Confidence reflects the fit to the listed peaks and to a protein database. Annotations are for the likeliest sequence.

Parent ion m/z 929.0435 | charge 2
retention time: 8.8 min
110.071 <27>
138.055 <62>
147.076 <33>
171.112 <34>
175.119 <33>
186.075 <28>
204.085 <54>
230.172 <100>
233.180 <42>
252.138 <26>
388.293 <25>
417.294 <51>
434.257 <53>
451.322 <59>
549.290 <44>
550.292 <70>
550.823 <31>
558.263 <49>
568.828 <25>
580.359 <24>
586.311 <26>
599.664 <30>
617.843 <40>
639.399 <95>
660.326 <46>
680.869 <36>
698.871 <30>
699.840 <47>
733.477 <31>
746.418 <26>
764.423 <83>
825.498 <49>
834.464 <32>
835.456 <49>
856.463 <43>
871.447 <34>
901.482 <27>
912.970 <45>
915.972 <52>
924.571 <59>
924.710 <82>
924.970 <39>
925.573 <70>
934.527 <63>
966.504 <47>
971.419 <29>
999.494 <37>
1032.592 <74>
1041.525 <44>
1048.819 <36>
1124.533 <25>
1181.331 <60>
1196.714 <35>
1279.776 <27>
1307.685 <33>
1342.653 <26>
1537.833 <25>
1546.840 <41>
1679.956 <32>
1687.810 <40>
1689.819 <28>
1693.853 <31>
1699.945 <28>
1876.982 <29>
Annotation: 451.322 [y1], 639.399 [y3], 825.498 [y5], 924.571 [y6], 434.257 [b1], 549.290 [b2], 834.464 [b5], 1032.592 [b7]
Peptide call: [TMTpro]-EDLTAVVSVSTK[TMTpro]
Conf.: 0.99
Alternatives: none found
PTMs: a TMTpro tag on the N-terminus and a TMTpro tag on K12
Chemical formula: C69[13C]14H143N15[15N]4O27
Bond coverage: 7 of 11
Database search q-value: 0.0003
From protein: Tight junction protein 2 (TJP2, Q9UDY2)
Neutral mass: 1856.072 Da
Order not shown by the fragments: L3-A5, S8-V9, S10-T11

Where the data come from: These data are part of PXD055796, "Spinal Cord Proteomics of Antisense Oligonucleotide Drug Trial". The origin of the sample is Homo sapiens. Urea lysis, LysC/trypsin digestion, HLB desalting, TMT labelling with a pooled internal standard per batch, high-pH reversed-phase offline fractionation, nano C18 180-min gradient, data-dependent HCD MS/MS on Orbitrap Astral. Proteins were subjected to digestion with trypsin. MS/MS on Orbitrap Astral, fragmentation by HCD.